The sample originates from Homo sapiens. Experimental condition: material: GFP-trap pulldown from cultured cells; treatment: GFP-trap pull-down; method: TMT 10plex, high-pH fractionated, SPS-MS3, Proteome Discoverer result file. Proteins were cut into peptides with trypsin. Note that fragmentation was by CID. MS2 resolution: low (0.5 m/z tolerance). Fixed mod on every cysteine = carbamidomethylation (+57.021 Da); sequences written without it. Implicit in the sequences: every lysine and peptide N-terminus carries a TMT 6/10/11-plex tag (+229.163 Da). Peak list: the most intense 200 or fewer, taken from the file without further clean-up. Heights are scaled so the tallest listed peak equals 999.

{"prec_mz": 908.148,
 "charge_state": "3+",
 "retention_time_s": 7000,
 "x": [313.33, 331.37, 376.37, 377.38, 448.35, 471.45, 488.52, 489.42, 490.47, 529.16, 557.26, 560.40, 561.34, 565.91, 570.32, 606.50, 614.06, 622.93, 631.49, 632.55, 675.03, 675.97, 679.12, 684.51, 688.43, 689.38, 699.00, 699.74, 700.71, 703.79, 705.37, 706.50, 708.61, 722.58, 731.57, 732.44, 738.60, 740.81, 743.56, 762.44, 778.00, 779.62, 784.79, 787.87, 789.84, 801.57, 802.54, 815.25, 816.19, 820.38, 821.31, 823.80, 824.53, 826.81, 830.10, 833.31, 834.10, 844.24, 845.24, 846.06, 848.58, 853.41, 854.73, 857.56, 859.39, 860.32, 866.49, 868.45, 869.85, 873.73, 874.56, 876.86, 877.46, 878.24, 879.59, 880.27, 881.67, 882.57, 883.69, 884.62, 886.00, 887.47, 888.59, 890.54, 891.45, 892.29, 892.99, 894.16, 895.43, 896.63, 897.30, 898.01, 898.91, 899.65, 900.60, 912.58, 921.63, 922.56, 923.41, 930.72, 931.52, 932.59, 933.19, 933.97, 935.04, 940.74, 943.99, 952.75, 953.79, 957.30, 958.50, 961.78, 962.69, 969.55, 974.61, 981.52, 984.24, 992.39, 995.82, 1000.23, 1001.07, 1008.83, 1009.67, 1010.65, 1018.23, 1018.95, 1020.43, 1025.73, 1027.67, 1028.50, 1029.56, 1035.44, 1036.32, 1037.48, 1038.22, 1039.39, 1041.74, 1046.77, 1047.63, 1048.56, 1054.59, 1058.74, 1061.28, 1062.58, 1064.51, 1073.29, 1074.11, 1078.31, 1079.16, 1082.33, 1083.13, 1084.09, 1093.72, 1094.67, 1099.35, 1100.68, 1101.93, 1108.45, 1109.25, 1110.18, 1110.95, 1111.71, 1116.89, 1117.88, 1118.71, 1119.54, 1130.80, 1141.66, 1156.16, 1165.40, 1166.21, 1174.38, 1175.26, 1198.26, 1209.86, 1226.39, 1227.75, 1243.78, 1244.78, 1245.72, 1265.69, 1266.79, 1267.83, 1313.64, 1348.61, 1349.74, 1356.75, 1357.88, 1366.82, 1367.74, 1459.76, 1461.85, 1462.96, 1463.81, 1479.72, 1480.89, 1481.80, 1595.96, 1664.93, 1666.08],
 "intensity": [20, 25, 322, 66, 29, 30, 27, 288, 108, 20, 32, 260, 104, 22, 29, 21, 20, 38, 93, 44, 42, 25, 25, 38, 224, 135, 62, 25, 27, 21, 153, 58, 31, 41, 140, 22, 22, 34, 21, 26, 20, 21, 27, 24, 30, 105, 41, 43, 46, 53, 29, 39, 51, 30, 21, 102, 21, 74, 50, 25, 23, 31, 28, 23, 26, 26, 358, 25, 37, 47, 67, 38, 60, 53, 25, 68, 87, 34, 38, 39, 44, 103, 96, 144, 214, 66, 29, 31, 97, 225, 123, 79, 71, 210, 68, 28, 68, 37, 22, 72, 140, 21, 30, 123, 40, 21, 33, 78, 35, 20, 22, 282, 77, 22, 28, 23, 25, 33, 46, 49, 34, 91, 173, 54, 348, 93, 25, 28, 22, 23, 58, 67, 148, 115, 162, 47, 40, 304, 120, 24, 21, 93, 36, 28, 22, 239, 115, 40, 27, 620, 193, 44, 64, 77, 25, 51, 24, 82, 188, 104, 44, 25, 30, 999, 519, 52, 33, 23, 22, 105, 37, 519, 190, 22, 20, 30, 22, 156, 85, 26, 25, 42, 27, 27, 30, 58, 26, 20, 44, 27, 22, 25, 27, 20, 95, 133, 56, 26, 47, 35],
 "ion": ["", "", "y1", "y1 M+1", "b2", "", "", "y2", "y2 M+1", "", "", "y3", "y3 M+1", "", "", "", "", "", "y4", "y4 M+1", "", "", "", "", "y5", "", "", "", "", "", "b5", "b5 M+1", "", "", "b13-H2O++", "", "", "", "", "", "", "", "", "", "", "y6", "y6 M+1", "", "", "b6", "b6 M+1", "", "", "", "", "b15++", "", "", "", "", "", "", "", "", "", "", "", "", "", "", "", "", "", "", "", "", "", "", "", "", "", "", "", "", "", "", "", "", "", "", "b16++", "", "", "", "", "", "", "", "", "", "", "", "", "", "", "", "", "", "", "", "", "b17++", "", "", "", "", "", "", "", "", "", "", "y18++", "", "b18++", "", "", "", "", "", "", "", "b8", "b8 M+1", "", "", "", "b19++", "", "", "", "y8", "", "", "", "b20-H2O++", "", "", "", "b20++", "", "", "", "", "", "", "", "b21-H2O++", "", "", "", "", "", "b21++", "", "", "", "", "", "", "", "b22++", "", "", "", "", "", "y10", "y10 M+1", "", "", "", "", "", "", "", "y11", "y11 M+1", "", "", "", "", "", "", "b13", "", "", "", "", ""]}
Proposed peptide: AFSAVDTDGN(+0.98)GTINAQELGAALK
Confidence: very likely
Monoisotopic mass: 2721.4227 Da
Intensity explained: 43%
Backbone bonds with an ion: 14 of 22
Protein: Calmodulin-like protein 5 (CALML5, Q9NZT1)
Protein positions: 16-38
Protein's organism: Homo sapiens
Stretches of unproven order: A1-F2, S3-V5, T7-D8, G9-T12, N14-A15